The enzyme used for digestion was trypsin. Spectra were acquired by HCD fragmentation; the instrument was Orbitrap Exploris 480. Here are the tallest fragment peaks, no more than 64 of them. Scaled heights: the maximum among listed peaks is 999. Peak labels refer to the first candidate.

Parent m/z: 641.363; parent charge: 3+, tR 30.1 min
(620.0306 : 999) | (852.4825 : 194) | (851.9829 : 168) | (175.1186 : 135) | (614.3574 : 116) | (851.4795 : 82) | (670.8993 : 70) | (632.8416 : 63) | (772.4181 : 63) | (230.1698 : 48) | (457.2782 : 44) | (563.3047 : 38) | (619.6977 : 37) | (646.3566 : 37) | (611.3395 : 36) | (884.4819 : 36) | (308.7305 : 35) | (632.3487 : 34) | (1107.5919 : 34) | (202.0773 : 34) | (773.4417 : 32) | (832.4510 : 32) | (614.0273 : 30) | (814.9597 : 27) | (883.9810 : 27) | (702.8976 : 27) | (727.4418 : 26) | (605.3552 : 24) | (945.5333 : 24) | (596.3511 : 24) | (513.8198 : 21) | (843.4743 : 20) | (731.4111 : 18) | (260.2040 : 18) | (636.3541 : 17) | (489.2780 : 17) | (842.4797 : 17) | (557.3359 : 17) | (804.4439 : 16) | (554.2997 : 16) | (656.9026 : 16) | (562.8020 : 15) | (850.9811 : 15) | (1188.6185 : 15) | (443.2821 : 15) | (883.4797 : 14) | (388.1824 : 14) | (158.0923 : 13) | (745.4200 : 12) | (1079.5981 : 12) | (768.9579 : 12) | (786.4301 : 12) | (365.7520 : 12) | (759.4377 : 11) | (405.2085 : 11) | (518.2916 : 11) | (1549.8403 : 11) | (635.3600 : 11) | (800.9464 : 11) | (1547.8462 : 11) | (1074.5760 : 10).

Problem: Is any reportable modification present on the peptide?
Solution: Yes, a TMT 6/10/11-plex tag on the N-terminus, oxidation on M1 and a TMT 6/10/11-plex tag on K2.

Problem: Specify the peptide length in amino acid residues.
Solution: Residue count: 12.

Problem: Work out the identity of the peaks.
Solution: y1 +R at 175.12 | y3 +TE at 405.21 | y4 +I at 518.29 | y6 +NL at 745.42 | y7 +S at 832.45 | y8 +L at 945.53 | y9 +E at 1074.58 | y10 +N at 1188.62 | y11^2 +K(tmt) at 773.44 | b4^2 at 489.28 | b7^2 +LSN at 646.36 | b8^2 +L at 702.90 | b9^2 +I at 759.44 | y1-17 at 158.09 | y3-17 at 388.18 | prec-64^3 at 620.03 | prec-18^3 at 635.36 | intact tag at 230.17

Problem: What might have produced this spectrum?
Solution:
- (tmt)-M(ox)K(tmt)NELSNLITER (0.99)